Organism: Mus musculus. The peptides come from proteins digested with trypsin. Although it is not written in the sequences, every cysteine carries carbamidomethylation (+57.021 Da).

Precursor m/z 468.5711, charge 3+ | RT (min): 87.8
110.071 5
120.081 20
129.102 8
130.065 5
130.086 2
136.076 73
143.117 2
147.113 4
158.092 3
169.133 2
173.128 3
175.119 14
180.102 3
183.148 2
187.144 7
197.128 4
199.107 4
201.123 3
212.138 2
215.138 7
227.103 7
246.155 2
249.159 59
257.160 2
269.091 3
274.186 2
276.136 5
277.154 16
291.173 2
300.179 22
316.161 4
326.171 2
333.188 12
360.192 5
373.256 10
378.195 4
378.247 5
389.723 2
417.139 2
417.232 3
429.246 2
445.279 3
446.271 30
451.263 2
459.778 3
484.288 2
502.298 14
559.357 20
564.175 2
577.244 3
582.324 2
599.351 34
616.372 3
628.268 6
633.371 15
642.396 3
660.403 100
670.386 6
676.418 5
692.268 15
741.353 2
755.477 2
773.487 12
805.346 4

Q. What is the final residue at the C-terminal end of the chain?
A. Arginine, symbol R.

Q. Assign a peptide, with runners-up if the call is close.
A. KM[Oxidation]WDDLPEVVR
Reliability: almost certain

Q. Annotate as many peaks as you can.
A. 158.092 y1-NH3; 175.119 y1; 212.138 b2-CH4SO; 257.160 y2-NH3; 274.186 y2; 276.136 b2; 291.173 y5-H2O++; 300.179 y5++; 326.171 internal-DLP; 373.256 y3; 417.139 internal-WDD; 484.288 y4-H2O; 502.298 y4; 564.175 internal-M[Oxidation]WDD; 577.244 b4; 582.324 y5-NH3; 599.351 y5; 628.268 b5-CH4SO; 692.268 b5; 741.353 b6-CH4SO; 805.346 b6
Further peaks fit a co-eluting peptide: YLTLLSAR/2 at m/z 468.78, with 246.155 y2; 277.154 b2; 333.188 y3; 446.271 y4; 559.357 y5; 660.403 y6; 773.487 y7